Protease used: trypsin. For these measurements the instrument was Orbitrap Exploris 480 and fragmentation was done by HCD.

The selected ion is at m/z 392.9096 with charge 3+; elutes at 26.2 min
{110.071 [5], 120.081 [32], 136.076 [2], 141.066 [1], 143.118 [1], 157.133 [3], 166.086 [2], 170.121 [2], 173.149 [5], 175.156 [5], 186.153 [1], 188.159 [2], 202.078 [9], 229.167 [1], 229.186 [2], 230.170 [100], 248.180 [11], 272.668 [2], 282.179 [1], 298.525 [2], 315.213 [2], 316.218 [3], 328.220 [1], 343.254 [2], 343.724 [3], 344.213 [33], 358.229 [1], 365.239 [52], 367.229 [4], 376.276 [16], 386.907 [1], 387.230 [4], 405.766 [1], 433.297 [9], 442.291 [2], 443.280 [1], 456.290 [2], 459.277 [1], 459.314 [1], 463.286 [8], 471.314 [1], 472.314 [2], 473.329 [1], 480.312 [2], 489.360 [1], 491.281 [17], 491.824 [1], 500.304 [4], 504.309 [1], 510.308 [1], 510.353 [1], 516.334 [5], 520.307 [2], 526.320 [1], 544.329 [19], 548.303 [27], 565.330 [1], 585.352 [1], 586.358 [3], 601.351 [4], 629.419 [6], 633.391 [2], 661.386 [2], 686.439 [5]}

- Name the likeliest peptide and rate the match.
  (+229.16)-NFGIT(-18.01)GK(+229.16) [highly likely, 90%]

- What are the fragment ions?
  y1 +K(+229.16) = 376.276, y2 +G = 433.297, y3 +T(-18.01) = 516.334, y4 +I = 629.419, y4^2+ = 315.213, y5 +G = 686.439, y5^2+ = 343.724, b1 +(+229.16)-N = 344.213, b2 +F = 491.281, b3 +G = 548.303, b4 +I = 661.386, a1 = 316.218, a2 = 463.286, a3 = 520.307, a4 = 633.391, precursor-H2O^3+ = 386.907, precursor-NH3^3+ = 387.230, imm. F = 120.081, whole tag = 230.170

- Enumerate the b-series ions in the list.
  b1, b2, b3 and b4.

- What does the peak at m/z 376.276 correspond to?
  m/z 376.276, ion y1, the last residue (K), charge 1+.

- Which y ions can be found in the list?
  y1, y2, y3, y4 and y5.

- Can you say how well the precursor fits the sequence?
  The error is +0.1 ppm, given a calculated m/z of 392.9096.